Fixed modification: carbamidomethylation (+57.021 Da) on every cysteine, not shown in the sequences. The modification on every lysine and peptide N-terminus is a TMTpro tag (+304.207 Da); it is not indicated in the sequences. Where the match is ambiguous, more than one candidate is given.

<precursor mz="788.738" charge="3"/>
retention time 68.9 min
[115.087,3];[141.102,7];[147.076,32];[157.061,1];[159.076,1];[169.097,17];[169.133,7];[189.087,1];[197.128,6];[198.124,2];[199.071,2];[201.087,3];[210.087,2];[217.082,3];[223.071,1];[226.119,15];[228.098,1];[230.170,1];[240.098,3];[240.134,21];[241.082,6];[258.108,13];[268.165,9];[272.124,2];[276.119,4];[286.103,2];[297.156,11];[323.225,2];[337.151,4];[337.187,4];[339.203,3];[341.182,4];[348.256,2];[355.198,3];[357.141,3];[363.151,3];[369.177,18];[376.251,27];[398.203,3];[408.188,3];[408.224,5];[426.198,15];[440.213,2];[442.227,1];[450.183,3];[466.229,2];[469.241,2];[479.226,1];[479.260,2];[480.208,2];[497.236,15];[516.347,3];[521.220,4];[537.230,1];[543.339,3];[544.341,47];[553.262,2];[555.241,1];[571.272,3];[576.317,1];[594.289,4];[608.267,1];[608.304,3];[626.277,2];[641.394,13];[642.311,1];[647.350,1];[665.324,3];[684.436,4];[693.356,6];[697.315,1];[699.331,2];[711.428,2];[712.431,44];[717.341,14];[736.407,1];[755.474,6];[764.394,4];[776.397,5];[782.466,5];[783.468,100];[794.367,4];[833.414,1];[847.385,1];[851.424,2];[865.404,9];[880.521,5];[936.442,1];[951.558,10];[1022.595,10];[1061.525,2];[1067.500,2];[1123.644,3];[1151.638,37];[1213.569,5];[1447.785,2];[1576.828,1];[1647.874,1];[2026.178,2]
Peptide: APAPAAPAAEPQAEAPVASSEQ
How sure: 0.99
Mods: only the fixed ones; Matched intensity: 83%; Bond coverage: 17 of 21; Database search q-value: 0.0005; Organism: Rattus norvegicus
Fragment annotation: {"int PA-CO": 141.102, "y1": 147.076, "int AS": 159.076, "int PA": 169.097, "int PV-CO": 169.133, "int SE-CO": 189.087, "int PV": 197.128, "int PQ-CO": 198.124, "int SE-H2O": 199.071, "int AE": 201.087, "int SE": 217.082, "int PQ": 226.119, "int APA": 240.134, "y2-H2O": 258.108, "int APV": 268.165, "int AAE": 272.124, "y2": 276.119, "int PQA": 297.156, "int PAPA": 337.187, "int APVA": 339.203, "a1": 348.256, "int PVAS": 355.198, "y3": 363.151, "int PAAE": 369.177, "b1": 376.251, "int PAPAA": 408.224, "int AEPQ": 426.198, "int PVASS": 442.227, "y4": 450.183, "int PAAEP": 466.229, "int PAAPAA": 479.260, "int PQAEA": 497.236, "a3": 516.347, "y5": 521.220, "b3": 544.341, "int PVASSE": 571.272, "int PAAEPQ": 594.289, "b4": 641.394, "a5": 684.436, "y7-H2O": 699.331, "b5": 712.431, "y7": 717.341, "a6": 755.474, "b6": 783.468, "b7": 880.521, "b8": 951.558, "b9": 1022.595, "a10": 1123.644, "b10": 1151.638, "y12": 1213.569, "b13": 1447.785, "b14": 1576.828, "b15": 1647.874}

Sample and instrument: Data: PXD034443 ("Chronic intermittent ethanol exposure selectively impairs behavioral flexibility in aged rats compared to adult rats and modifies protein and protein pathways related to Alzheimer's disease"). The sample originates from Rattus norvegicus. The protein sample was treated with trypsin for digestion. Run on Q Exactive HF.